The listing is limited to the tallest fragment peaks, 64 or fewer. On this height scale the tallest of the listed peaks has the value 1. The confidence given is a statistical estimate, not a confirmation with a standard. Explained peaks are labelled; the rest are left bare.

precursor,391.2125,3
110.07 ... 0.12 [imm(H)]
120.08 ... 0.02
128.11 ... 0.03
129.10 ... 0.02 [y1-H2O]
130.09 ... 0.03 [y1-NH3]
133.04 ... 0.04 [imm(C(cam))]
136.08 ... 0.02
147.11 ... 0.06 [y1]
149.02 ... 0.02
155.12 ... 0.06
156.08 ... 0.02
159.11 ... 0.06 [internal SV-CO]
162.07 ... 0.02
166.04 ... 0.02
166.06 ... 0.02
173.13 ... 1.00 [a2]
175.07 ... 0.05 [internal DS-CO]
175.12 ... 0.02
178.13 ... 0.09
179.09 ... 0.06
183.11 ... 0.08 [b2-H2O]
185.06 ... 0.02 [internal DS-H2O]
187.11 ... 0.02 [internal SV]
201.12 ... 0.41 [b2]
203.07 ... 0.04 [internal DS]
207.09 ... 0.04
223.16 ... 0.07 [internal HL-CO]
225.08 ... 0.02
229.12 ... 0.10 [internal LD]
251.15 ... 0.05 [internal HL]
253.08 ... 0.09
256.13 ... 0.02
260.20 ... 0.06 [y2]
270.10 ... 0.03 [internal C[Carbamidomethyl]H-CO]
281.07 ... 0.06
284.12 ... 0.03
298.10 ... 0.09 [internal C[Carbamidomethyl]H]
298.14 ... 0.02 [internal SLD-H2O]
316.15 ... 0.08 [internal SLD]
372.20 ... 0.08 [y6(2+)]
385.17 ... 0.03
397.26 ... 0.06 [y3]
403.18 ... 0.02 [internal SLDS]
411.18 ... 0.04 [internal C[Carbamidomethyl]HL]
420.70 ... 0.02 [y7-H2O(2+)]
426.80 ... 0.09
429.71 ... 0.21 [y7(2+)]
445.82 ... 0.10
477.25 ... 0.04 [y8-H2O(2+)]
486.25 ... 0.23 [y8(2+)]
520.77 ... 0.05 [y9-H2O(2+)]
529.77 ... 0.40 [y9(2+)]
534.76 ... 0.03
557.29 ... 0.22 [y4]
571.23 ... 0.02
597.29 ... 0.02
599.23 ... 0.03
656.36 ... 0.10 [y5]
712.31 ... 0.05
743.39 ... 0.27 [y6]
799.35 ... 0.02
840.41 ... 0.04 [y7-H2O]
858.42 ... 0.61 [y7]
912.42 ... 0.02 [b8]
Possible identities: {"LSLDSVC[Carbamidomethyl]HLK": "secure"}
Chemical formula: C50H86N14O16S
Precursor error: +7.6 ppm
Intensity explained: 83%
Precursor neutral mass: 1170.616 Da
Residues the ladder does not order: none

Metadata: Organism: Mytilus galloprovincialis. Sample conditions: material: digestive gland. Cleavage enzyme: trypsin. Analysis was carried out on LTQ Orbitrap Velos.